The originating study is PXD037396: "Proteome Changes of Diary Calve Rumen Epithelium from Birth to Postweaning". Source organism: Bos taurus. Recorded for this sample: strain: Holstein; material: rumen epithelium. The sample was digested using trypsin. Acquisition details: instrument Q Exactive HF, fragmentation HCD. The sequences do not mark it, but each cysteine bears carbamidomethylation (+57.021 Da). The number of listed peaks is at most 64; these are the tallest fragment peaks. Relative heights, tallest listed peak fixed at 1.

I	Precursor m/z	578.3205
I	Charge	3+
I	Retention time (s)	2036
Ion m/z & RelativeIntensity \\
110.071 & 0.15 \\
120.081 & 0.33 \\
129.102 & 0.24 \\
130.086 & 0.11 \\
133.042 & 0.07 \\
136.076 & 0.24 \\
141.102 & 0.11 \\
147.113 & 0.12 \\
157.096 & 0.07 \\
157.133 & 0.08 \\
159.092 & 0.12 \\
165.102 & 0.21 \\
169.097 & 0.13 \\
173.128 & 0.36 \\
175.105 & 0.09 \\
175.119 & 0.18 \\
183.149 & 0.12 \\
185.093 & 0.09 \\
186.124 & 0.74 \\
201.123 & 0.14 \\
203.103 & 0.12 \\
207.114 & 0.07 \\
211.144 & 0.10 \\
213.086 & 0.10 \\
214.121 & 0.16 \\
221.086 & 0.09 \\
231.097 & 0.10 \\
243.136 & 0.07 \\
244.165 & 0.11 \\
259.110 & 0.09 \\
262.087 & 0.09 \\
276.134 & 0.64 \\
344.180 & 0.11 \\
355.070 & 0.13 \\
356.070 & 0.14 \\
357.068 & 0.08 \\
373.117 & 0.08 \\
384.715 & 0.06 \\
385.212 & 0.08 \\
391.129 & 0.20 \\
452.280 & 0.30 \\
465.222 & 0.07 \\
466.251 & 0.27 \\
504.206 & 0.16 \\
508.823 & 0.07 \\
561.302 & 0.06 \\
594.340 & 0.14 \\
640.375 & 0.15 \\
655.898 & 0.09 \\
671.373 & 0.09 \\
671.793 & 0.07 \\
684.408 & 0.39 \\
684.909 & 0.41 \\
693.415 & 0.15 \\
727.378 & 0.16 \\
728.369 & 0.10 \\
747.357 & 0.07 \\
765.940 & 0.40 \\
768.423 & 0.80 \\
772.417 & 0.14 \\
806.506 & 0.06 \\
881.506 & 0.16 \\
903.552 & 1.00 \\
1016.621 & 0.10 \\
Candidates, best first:
1) NVCTELLPIVKPHGR, probability 99%
Modifications: only the fixed ones; Molecular formula: C76H129N23O21S; Theoretical neutral mass: 1731.9454 Da; Matched intensity: 31%; Bond coverage: 8 of 14; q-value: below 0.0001; Protein: Carbonyl reductase (NADPH) (CBR3, Q0VC97); Position in protein: 120-134; Precursor neutral mass: 1731.940 Da; Order not shown by the fragments: N1-V2, C3-L6, P12-G14
Annotated peaks:
| m/z | ion |
|---|---|
| 110.07 | immonium H |
| 133.04 | immonium C(cam) |
| 175.12 | y1 |
| 186.12 | a2 |
| 214.12 | b2 |
| 344.18 | TEL internal |
| 373.12 | CTE-H2O internal |
| 391.13 | CTE internal |
| 452.28 | y8²⁺ |
| 466.25 | y4 |
| 508.82 | y9²⁺ |
| 594.34 | y5 |
| 693.42 | y6 |
| 806.51 | y7 |
| 903.55 | y8 |